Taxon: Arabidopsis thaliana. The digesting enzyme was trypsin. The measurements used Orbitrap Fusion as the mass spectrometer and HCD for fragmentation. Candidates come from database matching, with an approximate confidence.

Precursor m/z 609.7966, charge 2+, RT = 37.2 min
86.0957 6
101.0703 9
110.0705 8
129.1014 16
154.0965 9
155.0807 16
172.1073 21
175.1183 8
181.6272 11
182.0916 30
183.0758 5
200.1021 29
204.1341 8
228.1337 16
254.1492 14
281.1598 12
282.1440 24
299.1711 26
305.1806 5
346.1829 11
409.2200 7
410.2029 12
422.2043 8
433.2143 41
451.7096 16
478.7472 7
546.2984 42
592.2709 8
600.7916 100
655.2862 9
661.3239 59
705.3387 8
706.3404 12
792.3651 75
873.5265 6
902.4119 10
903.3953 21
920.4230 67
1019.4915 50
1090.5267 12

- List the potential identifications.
  * QAVQMDISGNR [almost certain, 99%]

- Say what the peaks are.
  L/I immonium	86.0957
a1	101.0703
a2	172.1073
y1	175.1183
b2-H2O	182.0916
b2-NH3	183.0758
b2	200.1021
internal VQ	228.1337
b3-H2O	281.1598
b3-NH3	282.1440
b3	299.1711
y3	346.1829
b4-H2O	409.2200
b4-NH3	410.2029
y4	433.2143
y8-H2O²⁺	451.7096
y5	546.2984
p-H2O²⁺	600.7916
b6-H2O	655.2862
y6	661.3239
y7	792.3651
y8-H2O	902.4119
y8-NH3	903.3953
y8	920.4230
y9	1019.4915
y10	1090.5267

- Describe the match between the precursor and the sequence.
  The m/z calculates to 609.7984, so the error is -3.0 ppm.

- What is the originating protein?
  Small ribosomal subunit protein eS7y (RPS7B, Q9M885), residues 48 to 58.

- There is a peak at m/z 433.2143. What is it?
  m/z 433.2143, ion y4, the last 4 residues (SGNR), charge 1+.